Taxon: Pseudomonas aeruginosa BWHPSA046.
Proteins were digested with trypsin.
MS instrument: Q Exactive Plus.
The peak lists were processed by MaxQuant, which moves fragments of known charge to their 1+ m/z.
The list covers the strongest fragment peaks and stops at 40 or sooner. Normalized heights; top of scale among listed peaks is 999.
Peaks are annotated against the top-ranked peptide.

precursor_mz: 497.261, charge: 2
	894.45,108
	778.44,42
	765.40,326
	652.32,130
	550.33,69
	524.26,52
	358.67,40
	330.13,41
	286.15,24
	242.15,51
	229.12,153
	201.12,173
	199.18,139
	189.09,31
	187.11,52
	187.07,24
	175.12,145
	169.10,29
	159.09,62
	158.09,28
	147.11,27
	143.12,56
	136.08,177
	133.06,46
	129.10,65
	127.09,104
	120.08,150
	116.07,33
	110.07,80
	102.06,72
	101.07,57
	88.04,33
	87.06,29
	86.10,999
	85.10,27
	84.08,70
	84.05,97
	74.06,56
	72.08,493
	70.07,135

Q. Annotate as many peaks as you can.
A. 175.12 [y1], 524.26 [y3], 652.32 [y4], 765.40 [y5], 894.45 [y6], 229.12 [b2], 158.09 [y1-NH3], 201.12 [a2], 242.15 [internal-IQ], 72.08 [V immonium], 84.05 [E-H2O immonium], 86.10 [L/I immonium], 101.07 [Q immonium], 102.06 [E immonium], 136.08 [Y immonium], 159.09 [W immonium]

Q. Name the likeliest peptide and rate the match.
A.
1. VEIQWYR, 95%

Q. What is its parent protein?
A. Major exported protein (hcpA, Q9HI36), residues 94 to 100.

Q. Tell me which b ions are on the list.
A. b2.

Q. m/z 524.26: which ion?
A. m/z 524.26 is identified as y3, representing the last 3 residues (WYR), charge 1+.